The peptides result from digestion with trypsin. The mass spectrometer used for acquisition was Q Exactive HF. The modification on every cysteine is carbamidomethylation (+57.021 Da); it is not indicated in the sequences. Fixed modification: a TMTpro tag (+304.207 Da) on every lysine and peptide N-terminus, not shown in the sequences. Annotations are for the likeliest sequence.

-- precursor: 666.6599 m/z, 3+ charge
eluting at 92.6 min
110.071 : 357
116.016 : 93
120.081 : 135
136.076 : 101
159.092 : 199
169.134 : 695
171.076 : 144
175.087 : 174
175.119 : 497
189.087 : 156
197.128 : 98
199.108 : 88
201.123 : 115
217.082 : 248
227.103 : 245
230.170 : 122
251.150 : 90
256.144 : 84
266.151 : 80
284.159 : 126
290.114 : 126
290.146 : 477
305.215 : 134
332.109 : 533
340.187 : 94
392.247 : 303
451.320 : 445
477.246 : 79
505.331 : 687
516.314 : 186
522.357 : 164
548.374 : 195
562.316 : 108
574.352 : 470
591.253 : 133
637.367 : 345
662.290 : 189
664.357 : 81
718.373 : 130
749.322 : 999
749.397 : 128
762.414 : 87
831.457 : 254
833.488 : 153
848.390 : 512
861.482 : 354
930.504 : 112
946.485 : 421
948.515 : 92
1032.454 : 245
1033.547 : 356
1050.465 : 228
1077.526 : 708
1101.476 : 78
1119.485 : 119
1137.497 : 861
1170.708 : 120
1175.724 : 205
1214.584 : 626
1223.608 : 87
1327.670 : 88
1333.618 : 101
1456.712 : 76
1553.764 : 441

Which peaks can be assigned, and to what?
y1+ at 175.119 | y2+ at 290.146 | y4+ at 591.253 | y5+ at 662.290 | y6+ at 749.322 | y7+ at 848.390 | y8+ at 1050.465 | y9+ at 1137.497 | y11+ at 1333.618 | b1+ at 392.247 | b2+ at 505.331 | b4+ at 762.414 | b5+ at 861.482 | b6+ at 948.515 | y8-H2O+ at 1032.454 | y9-H2O+ at 1119.485 | b6-H2O+ at 930.504 | a3+ at 637.367 | a5+ at 833.488 | int. PV-CO at 169.134 | int. PV at 197.128 | int. PVS-H2O at 266.151 | int. PVS at 284.159 | int. SW[+15.9949] at 290.114 | imm. W at 159.092 | cleaved tag at 305.215

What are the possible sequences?
SLCPVSW[+15.9949]VSAWDDR
Match probability: 90%

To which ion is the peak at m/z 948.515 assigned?
That's b6+ at m/z 948.515, in other words the first 6 residues (SLCPVS), charge 1+.

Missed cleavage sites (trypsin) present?
The peptide contains none.

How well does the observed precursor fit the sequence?
The theoretical m/z is 666.6619, which gives an error of -2.9 ppm.

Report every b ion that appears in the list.
b1, b2, b4, b5 and b6.